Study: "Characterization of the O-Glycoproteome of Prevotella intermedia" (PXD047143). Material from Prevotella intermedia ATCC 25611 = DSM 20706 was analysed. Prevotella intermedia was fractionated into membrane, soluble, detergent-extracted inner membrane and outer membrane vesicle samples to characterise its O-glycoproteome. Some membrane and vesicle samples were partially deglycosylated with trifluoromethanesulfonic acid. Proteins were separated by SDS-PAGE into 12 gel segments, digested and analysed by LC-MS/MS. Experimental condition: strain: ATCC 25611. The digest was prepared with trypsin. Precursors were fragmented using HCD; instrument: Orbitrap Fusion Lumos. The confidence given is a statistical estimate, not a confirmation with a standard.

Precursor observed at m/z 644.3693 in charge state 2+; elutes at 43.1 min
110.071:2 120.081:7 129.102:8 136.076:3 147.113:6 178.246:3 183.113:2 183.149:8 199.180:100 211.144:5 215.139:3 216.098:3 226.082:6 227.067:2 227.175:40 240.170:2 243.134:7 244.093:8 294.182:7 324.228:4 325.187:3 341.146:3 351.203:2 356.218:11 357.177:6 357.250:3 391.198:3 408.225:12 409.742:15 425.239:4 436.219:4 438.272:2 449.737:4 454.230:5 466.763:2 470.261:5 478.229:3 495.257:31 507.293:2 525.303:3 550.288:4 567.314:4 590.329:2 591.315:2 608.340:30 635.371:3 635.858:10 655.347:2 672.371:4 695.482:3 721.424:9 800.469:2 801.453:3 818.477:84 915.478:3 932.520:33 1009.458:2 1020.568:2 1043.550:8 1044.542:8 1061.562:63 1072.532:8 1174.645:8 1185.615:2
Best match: IIENPILSNFK [0.99]
Modifications: none
Monoisotopic mass: 1286.7234 Da
Error: +0.5 ppm
Cleavages seen: 10 of 10
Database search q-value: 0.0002
From protein: DNA-directed RNA polymerase subunit beta' (rpoC, A0A2G9IHY2)
Species: Prevotella intermedia
Cleavage: one end was not made by the enzyme
Marked peaks: 147.113 [y1], 294.182 [y2], 408.225 [y3], 495.257 [y4], 608.340 [y5], 721.424 [y6], 818.477 [y7], 409.742 [y7^2], 932.520 [y8], 466.763 [y8^2], 1061.562 [y9], 1174.645 [y10], 227.175 [b2], 356.218 [b3], 470.261 [b4], 567.314 [b5], 129.102 [y1-18], 391.198 [y3-17], 478.229 [y4-17], 590.329 [y5-18], 591.315 [y5-17], 800.469 [y7-18], 801.453 [y7-17], 1043.550 [y9-18], 1044.542 [y9-17], 550.288 [b5-17], 199.180 [a2], 635.858 [precursor-17^2], 183.149 [int. PI-28], 211.144 [int. PI], 215.139 [int. IE-28], 216.098 [int. EN-28], 226.082 [int. EN-18], 243.134 [int. IE], 244.093 [int. EN], 324.228 [int. PIL], 325.187 [int. NPI], 341.146 [int. ENP], 357.177 [int. IEN], 438.272 [int. NPIL], 454.230 [int. IENP], 525.303 [int. PILSN], 672.371 [int. PILSNF], 120.081 [imm F]